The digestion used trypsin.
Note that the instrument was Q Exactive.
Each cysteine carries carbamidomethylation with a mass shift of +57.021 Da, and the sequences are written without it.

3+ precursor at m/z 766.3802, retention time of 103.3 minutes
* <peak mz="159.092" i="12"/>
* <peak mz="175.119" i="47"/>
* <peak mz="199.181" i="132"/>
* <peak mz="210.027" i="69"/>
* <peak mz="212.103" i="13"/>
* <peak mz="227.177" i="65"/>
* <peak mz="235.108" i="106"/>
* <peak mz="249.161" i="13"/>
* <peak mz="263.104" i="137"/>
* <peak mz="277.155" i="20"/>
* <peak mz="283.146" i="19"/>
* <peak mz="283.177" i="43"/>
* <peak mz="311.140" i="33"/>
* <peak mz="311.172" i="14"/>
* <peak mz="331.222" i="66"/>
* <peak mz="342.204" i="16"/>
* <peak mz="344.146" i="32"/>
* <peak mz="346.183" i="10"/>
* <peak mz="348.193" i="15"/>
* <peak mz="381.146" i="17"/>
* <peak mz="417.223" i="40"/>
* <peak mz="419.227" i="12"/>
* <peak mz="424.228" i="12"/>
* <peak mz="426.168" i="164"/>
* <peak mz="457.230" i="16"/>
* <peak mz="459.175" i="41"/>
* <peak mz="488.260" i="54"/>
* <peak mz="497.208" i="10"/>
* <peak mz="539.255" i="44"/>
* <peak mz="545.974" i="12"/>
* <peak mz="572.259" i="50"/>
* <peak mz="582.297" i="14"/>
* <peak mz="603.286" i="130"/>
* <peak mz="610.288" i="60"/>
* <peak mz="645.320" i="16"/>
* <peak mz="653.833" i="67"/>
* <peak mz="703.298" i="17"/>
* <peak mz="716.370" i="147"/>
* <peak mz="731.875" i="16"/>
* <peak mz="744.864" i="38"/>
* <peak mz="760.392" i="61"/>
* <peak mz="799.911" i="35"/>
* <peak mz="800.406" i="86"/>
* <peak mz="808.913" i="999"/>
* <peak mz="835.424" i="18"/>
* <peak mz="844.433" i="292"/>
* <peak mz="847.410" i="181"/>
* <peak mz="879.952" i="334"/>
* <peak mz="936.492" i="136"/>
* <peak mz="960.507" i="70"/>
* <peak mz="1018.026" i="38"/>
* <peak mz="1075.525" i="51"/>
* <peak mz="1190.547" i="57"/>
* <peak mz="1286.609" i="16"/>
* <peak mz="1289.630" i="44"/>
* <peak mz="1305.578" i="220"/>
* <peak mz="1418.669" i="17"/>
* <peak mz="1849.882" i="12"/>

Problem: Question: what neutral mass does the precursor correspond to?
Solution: It is 2296.119 Da, since (m/z − 1.00728) × 3 gives that value.

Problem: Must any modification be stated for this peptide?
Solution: The answer is no.

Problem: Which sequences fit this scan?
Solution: DFYLAAPGGVPTQTAFSQDRR
Confidence: 99%

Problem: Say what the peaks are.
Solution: 175.119 -> y1 | 212.103 -> internal PGG | 235.108 -> a2 | 249.161 -> internal YL-CO | 263.104 -> b2 | 277.155 -> internal YL | 283.146 -> internal FY-CO | 311.140 -> internal FY | 311.172 -> internal PGGV | 331.222 -> y2 | 348.193 -> internal YLA | 419.227 -> internal YLAA | 424.228 -> internal FYL | 426.168 -> b3 | 539.255 -> b4 | 582.297 -> a5 | 610.288 -> b5 | 645.320 -> y11-NH3^2+ | 653.833 -> y11^2+ | 731.875 -> y13^2+ | 760.392 -> y14^2+ | 799.911 -> y15-H2O^2+ | 800.406 -> y15-NH3^2+ | 808.913 -> y15^2+ | 835.424 -> y16-H2O^2+ | 844.433 -> y16^2+ | 879.952 -> y17^2+ | 936.492 -> y18^2+ | 1018.026 -> y19^2+ | 1289.630 -> y11-NH3